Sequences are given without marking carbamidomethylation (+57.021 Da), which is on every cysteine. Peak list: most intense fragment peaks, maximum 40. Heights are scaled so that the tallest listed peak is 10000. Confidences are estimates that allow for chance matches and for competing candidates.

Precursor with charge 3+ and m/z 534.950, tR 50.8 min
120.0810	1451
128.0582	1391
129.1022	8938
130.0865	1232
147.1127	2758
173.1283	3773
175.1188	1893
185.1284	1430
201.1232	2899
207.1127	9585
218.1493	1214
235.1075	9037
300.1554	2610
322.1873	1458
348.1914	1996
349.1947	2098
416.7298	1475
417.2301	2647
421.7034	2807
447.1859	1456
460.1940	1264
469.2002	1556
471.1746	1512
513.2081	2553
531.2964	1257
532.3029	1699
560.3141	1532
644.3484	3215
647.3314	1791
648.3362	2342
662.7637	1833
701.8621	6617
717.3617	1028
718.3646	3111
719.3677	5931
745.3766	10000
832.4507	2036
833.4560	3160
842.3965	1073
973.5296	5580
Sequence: LSDGEKPGSDAASLKK
ID confidence: good, 90%
Explained intensity: 37%
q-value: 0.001
Precursor neutral mass: 1601.828 Da
Residues whose order the peaks leave open: G4-K6, P7-K15
Fragment assignments:
120.0810	1451 = ?
128.0582	1391 = ?
129.1022	8938 = y1-H2O
130.0865	1232 = y1-NH3
147.1127	2758 = y1
173.1283	3773 = a2
175.1188	1893 = ?
185.1284	1430 = ?
201.1232	2899 = b2
207.1127	9585 = ?
218.1493	1214 = ?
235.1075	9037 = ?
300.1554	2610 = ?
322.1873	1458 = ?
348.1914	1996 = ?
349.1947	2098 = ?
416.7298	1475 = ?
417.2301	2647 = ?
421.7034	2807 = ?
447.1859	1456 = ?
460.1940	1264 = ?
469.2002	1556 = ?
471.1746	1512 = ?
513.2081	2553 = ?
531.2964	1257 = ?
532.3029	1699 = ?
560.3141	1532 = ?
644.3484	3215 = y13^2+
647.3314	1791 = ?
648.3362	2342 = ?
662.7637	1833 = ?
701.8621	6617 = y14^2+
717.3617	1028 = ?
718.3646	3111 = ?
719.3677	5931 = ?
745.3766	10000 = y15^2+
832.4507	2036 = ?
833.4560	3160 = ?
842.3965	1073 = ?
973.5296	5580 = y10

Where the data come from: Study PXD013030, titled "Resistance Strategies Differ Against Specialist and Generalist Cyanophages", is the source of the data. Sample details: organism: Synechococcus; treatment: uninfected. Digestion was done with trypsin. Instrument: Q Exactive; fragmentation: HCD.